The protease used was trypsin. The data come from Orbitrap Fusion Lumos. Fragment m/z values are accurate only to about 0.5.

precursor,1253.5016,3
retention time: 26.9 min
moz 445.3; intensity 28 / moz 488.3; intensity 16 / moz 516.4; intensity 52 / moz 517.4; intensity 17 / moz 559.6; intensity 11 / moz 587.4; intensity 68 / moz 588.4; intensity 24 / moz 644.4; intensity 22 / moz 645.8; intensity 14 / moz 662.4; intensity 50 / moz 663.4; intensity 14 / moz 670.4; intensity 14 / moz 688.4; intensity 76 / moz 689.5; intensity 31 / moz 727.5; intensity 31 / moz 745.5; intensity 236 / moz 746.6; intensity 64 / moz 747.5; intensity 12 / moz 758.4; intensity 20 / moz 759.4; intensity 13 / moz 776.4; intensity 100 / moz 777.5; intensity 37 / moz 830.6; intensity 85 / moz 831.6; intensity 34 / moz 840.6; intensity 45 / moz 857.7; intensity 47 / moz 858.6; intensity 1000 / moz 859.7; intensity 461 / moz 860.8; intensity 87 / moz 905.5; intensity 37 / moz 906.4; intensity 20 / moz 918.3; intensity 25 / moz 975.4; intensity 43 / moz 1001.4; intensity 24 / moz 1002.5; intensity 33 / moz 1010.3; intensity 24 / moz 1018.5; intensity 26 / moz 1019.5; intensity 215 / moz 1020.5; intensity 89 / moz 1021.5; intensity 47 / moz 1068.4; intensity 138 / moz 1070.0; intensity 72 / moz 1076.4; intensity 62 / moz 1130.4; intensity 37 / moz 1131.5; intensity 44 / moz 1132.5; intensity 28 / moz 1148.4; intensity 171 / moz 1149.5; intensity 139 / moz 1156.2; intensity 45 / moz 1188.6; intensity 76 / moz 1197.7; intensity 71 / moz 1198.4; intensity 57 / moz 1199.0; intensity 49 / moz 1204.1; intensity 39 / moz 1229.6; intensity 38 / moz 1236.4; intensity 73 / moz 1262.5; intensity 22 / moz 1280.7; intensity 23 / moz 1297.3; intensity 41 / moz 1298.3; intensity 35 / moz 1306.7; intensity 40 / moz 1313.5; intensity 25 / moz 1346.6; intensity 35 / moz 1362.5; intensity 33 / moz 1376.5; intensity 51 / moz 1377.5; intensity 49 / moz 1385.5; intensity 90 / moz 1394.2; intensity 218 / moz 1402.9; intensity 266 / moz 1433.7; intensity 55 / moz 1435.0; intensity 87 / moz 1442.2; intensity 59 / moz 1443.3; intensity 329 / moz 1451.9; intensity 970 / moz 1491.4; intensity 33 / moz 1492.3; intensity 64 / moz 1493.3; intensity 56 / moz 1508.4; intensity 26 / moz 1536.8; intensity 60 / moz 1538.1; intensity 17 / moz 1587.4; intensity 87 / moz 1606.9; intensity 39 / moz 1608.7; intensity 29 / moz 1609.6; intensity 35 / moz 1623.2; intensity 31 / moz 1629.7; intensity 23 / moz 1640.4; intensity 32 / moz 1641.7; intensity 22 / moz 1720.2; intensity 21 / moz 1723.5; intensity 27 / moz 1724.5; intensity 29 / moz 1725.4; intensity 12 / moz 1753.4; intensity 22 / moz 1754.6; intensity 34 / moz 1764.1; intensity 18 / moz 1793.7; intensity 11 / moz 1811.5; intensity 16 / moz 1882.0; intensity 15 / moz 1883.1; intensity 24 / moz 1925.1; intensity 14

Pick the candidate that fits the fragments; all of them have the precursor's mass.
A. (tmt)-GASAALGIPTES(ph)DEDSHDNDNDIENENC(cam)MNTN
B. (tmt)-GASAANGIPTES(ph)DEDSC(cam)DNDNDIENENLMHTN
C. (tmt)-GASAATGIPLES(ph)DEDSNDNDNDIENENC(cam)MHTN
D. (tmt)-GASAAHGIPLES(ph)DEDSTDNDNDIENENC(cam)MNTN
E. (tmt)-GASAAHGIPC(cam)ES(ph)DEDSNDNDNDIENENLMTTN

Pick C, (tmt)-GASAATGIPLES(ph)DEDSNDNDNDIENENC(cam)MHTN.

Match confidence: probable
Lower-ranked matches: (tmt)-GASAATGIPLESDEDS(ph)NDNDNDIENENC(cam)MHTN, unlikely
Assignments (best match): 445.3 is b3+, 516.4 is b4+, 517.4 is b4+ isotope, 587.4 is b5+, 588.4 is b5+ isotope, 644.4 is y5-H2O+, 662.4 is y5+, 663.4 is y5+ isotope, 688.4 is b6+, 689.5 is b6+ isotope, 727.5 is b7-H2O+, 745.5 is b7+, 746.6 is b7+ isotope, 776.4 is y6+, 777.5 is y6+ isotope, 830.6 is a8+, 840.6 is b8-H2O+, 858.6 is b8+, 859.7 is b8+ isotope, 905.5 is y7+, 906.4 is y7+ isotope, 1002.5 is y8-NH3+, 1018.5 is y17++, 1019.5 is y8+, 1068.4 is b19-H2O++, 1148.4 is y9+, 1149.5 is y9+ isotope, 1197.7 is b11+, 1376.5 is y11+, 1377.5 is y11+ isotope, 1402.9 is y23++, 1443.3 is b26-H3PO4++, 1492.3 is b26++